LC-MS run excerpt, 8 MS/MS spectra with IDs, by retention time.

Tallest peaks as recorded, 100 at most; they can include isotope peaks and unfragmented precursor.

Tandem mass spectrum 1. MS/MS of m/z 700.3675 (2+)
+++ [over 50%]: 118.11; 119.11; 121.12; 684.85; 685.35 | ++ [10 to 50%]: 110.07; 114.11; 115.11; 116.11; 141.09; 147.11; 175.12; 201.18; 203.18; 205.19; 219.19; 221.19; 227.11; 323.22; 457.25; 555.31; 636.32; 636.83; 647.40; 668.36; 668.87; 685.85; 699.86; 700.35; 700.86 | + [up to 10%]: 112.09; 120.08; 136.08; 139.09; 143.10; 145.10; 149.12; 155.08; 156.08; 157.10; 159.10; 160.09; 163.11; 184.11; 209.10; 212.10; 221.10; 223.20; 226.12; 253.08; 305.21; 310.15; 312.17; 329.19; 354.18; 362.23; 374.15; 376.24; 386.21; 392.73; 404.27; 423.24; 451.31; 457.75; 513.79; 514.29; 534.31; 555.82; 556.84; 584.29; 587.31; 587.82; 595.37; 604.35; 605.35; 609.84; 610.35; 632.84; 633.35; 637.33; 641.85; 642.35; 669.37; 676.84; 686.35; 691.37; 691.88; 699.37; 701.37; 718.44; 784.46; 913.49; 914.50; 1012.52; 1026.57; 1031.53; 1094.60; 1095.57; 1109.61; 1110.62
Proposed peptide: (itraq8)-GTAIHELM(ox)HA
Estimated probability: 99%
Not ruled out: none in contention
Error: -2.0 ppm
Backbone bonds with an ion: 7 of 9
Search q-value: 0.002
Peptide ends: one end was not made by the enzyme
Fragment ions:
110.07 → imm(H)
114.11 → reporter
115.11 → reporter
116.11 → reporter
118.11 → reporter
119.11 → reporter
121.12 → reporter
209.10 → y2-H2O
227.11 → y2
310.15 → y3-CH4SO
362.23 → b1
374.15 → y3
392.73 → b5++
457.25 → b6++
457.75 → b6++ isotope
513.79 → b7++
514.29 → b7++ isotope
534.31 → b3
587.31 → b8++
647.40 → b4
668.36 → precursor-CH4SO++
668.87 → precursor-CH4SO++ isotope
669.37 → precursor-CH4SO++ 2nd isotope
691.37 → precursor-H2O++
691.88 → precursor-H2O++ isotope
784.46 → b5
913.49 → b6
1026.57 → b7
1109.61 → b8-CH4SO
1110.62 → b8-CH4SO isotope

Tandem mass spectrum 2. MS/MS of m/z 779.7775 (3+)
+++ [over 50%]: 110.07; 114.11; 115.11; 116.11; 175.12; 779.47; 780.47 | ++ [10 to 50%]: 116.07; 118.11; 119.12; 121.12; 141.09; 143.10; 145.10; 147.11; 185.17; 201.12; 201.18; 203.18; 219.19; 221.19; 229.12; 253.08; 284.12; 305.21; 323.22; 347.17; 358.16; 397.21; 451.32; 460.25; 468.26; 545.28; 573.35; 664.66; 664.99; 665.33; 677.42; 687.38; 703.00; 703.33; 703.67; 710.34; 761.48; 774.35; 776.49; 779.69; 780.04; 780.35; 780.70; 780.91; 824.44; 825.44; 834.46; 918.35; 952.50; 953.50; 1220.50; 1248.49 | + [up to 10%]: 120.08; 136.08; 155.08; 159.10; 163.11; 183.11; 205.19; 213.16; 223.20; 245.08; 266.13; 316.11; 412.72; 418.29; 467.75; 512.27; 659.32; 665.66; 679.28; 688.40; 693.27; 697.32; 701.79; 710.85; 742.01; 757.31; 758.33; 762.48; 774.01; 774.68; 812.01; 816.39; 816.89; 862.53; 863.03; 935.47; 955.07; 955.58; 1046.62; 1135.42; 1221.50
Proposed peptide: LDEAGGATAAQIEINK(itraq8)K(itraq8)
Estimated probability: 90%
Not ruled out: none in contention
Error: -2.3 ppm
Backbone bonds with an ion: 7 of 16
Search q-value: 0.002
Fragment ions:
114.11 → reporter
115.11 → reporter
116.11 → reporter
118.11 → reporter
119.12 → reporter
121.12 → reporter
201.12 → a2
229.12 → b2
358.16 → b3
451.32 → y1
697.32 → b8-H2O
776.49 → y8++
812.01 → y9++
862.53 → y10++
863.03 → y10++ isotope
955.07 → y13++
955.58 → y13++ isotope
1046.62 → y15-NH3++

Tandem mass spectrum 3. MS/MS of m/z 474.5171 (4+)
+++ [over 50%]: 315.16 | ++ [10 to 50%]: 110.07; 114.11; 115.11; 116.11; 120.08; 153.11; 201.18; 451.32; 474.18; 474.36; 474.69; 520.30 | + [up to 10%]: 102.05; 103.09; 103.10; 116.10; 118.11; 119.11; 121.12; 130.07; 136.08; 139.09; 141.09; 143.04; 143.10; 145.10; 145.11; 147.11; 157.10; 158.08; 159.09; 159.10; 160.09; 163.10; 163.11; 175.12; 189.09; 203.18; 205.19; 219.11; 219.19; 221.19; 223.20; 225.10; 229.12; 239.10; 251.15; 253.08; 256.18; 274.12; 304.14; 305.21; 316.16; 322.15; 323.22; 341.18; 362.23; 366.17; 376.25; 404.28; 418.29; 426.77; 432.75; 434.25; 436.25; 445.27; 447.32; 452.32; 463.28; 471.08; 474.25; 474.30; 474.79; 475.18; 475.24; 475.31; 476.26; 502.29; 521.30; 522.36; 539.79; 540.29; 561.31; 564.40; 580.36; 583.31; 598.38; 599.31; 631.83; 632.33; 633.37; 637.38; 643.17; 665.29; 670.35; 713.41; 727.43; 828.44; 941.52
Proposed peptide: (itraq8)-ASGIPSHLDDFK(itraq8)
Estimated probability: 99%
Not ruled out: none in contention
Error: -0.9 ppm
Backbone bonds with an ion: 11 of 11
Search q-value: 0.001
Peptide ends: one end was not made by the enzyme
Fragment ions:
110.07 → imm(H)
114.11 → reporter
115.11 → reporter
116.11 → reporter
118.11 → reporter
119.11 → reporter
121.12 → reporter
376.25 → b1
445.27 → b2-H2O
451.32 → y1
452.32 → y1 isotope
463.28 → b2
502.29 → b3-H2O
520.30 → b3
521.30 → b3 isotope
539.79 → y6++
540.29 → y6++ isotope
583.31 → y7++
598.38 → y2
631.83 → y8++
632.33 → y8++ isotope
713.41 → y3
828.44 → y4
941.52 → y5

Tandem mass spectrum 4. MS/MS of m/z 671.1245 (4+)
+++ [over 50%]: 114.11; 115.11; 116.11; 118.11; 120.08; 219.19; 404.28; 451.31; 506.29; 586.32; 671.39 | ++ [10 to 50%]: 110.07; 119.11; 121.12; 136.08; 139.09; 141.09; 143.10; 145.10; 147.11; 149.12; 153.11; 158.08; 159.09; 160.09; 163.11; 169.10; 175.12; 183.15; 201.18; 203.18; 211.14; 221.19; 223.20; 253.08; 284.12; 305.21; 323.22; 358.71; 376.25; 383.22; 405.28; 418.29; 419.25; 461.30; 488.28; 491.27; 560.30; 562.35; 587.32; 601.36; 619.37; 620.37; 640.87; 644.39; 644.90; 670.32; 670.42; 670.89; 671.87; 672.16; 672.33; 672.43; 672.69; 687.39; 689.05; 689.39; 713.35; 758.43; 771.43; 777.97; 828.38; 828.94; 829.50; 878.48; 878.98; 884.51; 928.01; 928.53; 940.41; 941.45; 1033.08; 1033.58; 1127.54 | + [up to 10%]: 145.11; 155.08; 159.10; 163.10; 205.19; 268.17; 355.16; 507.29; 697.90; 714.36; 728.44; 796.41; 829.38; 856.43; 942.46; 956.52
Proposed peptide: (itraq8)-VPGEAPK(itraq8)PAVWIDC(cam)GIHAR
Estimated probability: 99%
Not ruled out: none in contention
Error: -1.6 ppm
Backbone bonds with an ion: 11 of 18
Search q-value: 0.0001
Peptide ends: one end was not made by the enzyme
Fragment ions:
110.07 → imm(H)
114.11 → reporter
115.11 → reporter
116.11 → reporter
118.11 → reporter
119.11 → reporter
121.12 → reporter
159.09 → imm(W)
175.12 → y1
268.17 → internal-PAV
284.12 → internal-PGE
355.16 → internal-PGEA
383.22 → y3
404.28 → b1
405.28 → b1 isotope
644.39 → b7++
644.90 → b7++ isotope
687.39 → b4
713.35 → y6
714.36 → y6 isotope
728.44 → b9++
758.43 → b5
777.97 → b10++
828.38 → y7
829.38 → y7 isotope
884.51 → internal-PGEAPK(itraq8)
941.45 → y8
942.46 → y8 isotope
1127.54 → y9

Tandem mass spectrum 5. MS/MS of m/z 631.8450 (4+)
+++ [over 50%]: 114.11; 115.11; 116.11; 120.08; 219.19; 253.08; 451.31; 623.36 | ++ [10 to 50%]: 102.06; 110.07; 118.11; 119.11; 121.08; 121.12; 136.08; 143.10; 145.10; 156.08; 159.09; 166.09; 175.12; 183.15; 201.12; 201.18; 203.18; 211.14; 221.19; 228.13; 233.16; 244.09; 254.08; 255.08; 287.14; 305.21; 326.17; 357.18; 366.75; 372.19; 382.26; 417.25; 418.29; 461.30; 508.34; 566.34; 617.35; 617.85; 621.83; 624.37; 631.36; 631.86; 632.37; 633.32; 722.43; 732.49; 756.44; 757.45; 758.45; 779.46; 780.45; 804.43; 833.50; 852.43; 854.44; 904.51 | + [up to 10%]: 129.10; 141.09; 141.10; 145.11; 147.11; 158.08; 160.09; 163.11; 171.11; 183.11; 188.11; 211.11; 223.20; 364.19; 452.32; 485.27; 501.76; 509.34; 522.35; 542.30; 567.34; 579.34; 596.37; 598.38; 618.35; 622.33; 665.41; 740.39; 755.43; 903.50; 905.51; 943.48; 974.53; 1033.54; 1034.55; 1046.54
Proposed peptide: YK(itraq8)YDQLFDSLNPIDGK(itraq8)
Estimated probability: 90%
Not ruled out: none in contention
Error: +1.5 ppm
Backbone bonds with an ion: 6 of 15
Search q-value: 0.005
Fragment ions:
114.11 → reporter
115.11 → reporter
116.11 → reporter
118.11 → reporter
119.11 → reporter
121.12 → reporter
136.08 → imm(Y)
417.25 → y5++
451.31 → y1
452.32 → y1 isotope
501.76 → b5++
508.34 → y2
509.34 → y2 isotope
579.34 → b2-NH3
596.37 → b2
623.36 → y3
624.37 → y3 isotope
833.50 → y5

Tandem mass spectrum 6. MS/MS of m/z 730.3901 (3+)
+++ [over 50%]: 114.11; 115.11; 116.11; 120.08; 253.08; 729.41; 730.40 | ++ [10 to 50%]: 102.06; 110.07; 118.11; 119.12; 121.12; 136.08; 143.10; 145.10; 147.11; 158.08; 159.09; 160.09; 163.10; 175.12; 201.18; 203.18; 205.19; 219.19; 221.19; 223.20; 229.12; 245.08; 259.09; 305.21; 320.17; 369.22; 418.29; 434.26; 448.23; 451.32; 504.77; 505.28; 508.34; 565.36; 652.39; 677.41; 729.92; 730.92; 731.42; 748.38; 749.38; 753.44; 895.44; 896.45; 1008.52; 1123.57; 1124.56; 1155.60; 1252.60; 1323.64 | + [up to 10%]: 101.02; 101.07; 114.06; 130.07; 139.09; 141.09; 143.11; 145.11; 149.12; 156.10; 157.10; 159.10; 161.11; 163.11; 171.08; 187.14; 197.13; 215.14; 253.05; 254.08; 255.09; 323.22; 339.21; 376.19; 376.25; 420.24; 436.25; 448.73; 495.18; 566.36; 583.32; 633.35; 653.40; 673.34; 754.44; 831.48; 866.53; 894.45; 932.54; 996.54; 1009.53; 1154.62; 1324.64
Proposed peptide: (itraq8)-EAGADFIDEALTSGGK(itraq8)
Estimated probability: 99%
Not ruled out: none in contention
Error: +0.5 ppm
Backbone bonds with an ion: 14 of 15
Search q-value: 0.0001
Peptide ends: one end was not made by the enzyme
Fragment ions:
102.06 → imm(E)
114.11 → reporter
115.11 → reporter
116.11 → reporter
118.11 → reporter
119.12 → reporter
121.12 → reporter
305.21 → cleaved tag
434.26 → b1
451.32 → y1
505.28 → b2
508.34 → y2
565.36 → y3
566.36 → y3 isotope
633.35 → b4
652.39 → y4
653.40 → y4 isotope
748.38 → b5
749.38 → b5 isotope
753.44 → y5
754.44 → y5 isotope
866.53 → y6
895.44 → b6
896.45 → b6 isotope
1008.52 → b7
1009.53 → b7 isotope
1123.57 → b8
1252.60 → b9
1323.64 → b10
1324.64 → b10 isotope

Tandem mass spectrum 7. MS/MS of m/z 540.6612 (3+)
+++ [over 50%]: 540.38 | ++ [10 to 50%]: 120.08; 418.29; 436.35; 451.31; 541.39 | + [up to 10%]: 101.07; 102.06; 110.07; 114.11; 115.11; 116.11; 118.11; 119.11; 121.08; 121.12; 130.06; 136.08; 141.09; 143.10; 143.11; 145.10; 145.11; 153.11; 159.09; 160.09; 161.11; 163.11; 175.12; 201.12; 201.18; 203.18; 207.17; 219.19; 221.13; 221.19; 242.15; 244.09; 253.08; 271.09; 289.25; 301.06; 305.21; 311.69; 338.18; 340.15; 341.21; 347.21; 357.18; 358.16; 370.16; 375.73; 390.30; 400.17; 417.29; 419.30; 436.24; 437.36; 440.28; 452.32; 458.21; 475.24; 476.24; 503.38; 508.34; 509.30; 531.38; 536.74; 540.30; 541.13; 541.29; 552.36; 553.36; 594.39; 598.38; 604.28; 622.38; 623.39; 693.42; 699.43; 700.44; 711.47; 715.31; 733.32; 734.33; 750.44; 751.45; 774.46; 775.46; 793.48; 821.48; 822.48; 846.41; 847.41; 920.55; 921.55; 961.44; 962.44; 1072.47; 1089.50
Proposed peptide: (itraq8)-FGLAGAVFTK(itraq8) picked at isotope +1
Estimated probability: 99%
Not ruled out: none in contention
Backbone bonds with an ion: 8 of 9
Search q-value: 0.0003
Fragment ions:
114.11 → reporter
115.11 → reporter
116.11 → reporter
118.11 → reporter
119.11 → reporter
121.12 → reporter
305.21 → cleaved tag
341.21 → y3-H2O++
451.31 → y1
452.32 → y1 isotope
509.30 → b2
552.36 → y2
553.36 → y2 isotope
594.39 → a3
622.38 → b3
623.39 → b3 isotope
693.42 → b4
699.43 → y3
700.44 → y3 isotope
750.44 → b5
751.45 → b5 isotope
793.48 → a6
821.48 → b6
822.48 → b6 isotope
920.55 → b7
921.55 → b7 isotope

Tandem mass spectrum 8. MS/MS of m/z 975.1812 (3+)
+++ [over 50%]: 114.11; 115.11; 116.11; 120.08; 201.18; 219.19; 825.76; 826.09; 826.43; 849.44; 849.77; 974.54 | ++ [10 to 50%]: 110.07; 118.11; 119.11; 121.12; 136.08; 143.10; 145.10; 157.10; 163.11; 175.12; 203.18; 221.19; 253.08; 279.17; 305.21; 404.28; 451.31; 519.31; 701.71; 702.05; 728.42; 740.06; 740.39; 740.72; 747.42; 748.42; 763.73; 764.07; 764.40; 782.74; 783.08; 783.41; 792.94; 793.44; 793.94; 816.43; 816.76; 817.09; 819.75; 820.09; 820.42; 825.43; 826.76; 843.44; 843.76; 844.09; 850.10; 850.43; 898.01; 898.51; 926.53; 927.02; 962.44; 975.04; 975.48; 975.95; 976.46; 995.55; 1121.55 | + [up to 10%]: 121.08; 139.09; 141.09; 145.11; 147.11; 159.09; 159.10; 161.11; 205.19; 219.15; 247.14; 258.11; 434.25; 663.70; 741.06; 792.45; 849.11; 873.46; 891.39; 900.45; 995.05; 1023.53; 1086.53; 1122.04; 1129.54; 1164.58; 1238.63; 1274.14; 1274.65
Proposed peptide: (itraq8)-VDIDFEK(itraq8)EPLGHNDAGEAVFL
Estimated probability: 99%
Not ruled out: none in contention
Error: -0.2 ppm
Backbone bonds with an ion: 10 of 20
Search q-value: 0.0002
Peptide ends: one end was not made by the enzyme
Fragment ions:
110.07 → imm(H)
114.11 → reporter
115.11 → reporter
116.11 → reporter
118.11 → reporter
119.11 → reporter
121.12 → reporter
258.11 → internal-AGE
279.17 → y2
404.28 → b1
519.31 → b2
728.42 → b7++
747.42 → b4
748.42 → b4 isotope
792.94 → b8++
793.44 → b8++ isotope
793.94 → b8++ 2nd isotope
898.01 → b10++
898.51 → b10++ isotope
926.53 → b11++
927.02 → b11++ isotope
995.05 → b12++
995.55 → b12++ isotope
1023.53 → b6
1129.54 → y11

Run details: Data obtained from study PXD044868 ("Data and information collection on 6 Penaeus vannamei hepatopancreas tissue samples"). Species: Penaeus vannamei. Experimental condition: material: hepatopancreas; treatment: white spot syndrome virus infection; time: 12 h post infection. Protease: trypsin. Recorded on Q Exactive HF.